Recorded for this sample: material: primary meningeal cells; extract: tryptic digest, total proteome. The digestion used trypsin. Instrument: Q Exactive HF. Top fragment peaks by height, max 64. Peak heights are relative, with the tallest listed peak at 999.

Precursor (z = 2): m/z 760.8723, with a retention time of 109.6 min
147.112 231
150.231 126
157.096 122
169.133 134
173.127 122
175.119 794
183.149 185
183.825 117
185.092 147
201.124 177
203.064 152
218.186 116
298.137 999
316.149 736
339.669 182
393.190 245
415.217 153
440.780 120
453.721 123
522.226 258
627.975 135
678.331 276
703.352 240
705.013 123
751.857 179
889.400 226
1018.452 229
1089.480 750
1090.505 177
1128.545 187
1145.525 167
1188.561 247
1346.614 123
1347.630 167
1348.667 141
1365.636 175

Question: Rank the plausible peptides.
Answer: DSIVAELDREMSR
Certainty: 99%

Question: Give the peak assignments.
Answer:
ion	m/z
internal-SI-CO	173.13
y1	175.12
internal-SI	201.12
b2	203.06
b3-H2O	298.14
b3	316.15
y3	393.19
b4	415.22
y7++	453.72
y4	522.23
y5	678.33
y12++	703.35
precursor-H2O++	751.86
y7-NH3	889.40
y8-NH3	1018.45
y9-NH3	1089.48
b10	1128.55
y10-NH3	1188.56
b12	1346.61

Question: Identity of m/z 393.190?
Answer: mz=393.190; ion=y3; description=the last 3 residues (MSR), charge 1+